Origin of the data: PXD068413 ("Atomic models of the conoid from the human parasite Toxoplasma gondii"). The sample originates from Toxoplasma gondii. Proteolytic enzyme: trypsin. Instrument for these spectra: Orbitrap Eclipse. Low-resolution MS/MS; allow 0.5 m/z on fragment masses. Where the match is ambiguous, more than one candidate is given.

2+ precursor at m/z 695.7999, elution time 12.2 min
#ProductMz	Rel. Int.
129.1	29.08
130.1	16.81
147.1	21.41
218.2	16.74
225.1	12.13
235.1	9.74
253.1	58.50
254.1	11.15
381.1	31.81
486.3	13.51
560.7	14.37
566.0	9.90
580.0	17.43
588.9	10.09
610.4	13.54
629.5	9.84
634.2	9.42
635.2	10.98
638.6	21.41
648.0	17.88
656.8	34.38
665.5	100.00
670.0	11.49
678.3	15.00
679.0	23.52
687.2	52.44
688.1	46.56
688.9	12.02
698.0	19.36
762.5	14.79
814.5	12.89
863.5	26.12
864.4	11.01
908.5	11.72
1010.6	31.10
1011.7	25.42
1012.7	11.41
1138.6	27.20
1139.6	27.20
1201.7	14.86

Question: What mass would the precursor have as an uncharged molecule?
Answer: Computed: 1389.585 Da. Method: (m/z − 1.00728) × 2.

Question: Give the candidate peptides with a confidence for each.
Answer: DHQFTQQNC[Carbamidomethyl]GR
Assignment confidence: 99%

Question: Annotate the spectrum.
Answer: 634.2 -> y5+ | 762.5 -> y6+ | 863.5 -> y7+ | 1010.6 -> y8+ | 1138.6 -> y9+ | 638.6 -> y10++ | 253.1 -> b2+ | 381.1 -> b3+ | 629.5 -> b5+ | 235.1 -> b2-H2O+ | 225.1 -> a2+ | 687.2 -> precursor-H2O++ | 864.4 -> y7+ 13C | 1011.7 -> y8+ 13C

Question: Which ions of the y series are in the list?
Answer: y5, y6, y7, y8, y9 and y10.

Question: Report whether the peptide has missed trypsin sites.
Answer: No, none.

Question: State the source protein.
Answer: MIR domain-containing protein (TGME49_228630, S8GFY7), residues 262 to 272.